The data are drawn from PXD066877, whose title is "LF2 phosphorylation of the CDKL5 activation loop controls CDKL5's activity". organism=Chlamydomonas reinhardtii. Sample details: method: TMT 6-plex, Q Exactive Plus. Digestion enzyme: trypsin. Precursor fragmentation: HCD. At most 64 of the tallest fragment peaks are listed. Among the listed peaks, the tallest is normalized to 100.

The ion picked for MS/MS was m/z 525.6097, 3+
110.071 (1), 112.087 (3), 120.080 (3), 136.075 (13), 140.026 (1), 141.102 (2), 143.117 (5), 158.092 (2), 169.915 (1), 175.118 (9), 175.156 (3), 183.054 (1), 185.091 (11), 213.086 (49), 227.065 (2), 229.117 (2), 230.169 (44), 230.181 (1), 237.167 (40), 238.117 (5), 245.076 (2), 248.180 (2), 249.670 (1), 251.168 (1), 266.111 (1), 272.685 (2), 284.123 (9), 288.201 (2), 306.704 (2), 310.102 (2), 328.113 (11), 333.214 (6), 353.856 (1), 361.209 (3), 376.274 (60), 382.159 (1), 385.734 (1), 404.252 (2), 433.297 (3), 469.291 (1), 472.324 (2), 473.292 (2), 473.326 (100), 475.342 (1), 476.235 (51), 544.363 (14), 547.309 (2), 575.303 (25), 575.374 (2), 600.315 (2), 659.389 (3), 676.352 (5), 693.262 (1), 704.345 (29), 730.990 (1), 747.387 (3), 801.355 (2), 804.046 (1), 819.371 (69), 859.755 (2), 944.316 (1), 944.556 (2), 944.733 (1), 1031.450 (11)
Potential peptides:
  [TMT6plex]-MDVEDPDAPK[TMT6plex] [99%]
Precursor mass error: +0.6 ppm
Bond coverage: 9 of 9
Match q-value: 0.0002
Protein match: Uncharacterized protein (CHLRE_01g029350v5, A0A2K3E6N2)
Position in protein: 763-772
Species: Chlamydomonas reinhardtii
Observed mass: 1573.807 Da
Interpreted peaks:
m/z 185.091: internal DP-CO
m/z 213.086: internal DP
m/z 227.065: internal ED-H2O
m/z 229.117: internal VE
m/z 230.169: intact tag
m/z 237.167: y_2(2+)
m/z 245.076: internal ED
m/z 272.685: y_3(2+)
m/z 284.123: internal PDA
m/z 328.113: internal DPD
m/z 333.214: a_1
m/z 361.209: b_1
m/z 376.274: y_1
m/z 473.326: y_2
m/z 476.235: b_2
m/z 544.363: y_3
m/z 547.309: a_3
m/z 575.303: b_3
m/z 659.389: y_4
m/z 676.352: a_4
m/z 704.345: b_4
m/z 801.355: b_5-H2O
m/z 819.371: b_5
m/z 1031.450: b_7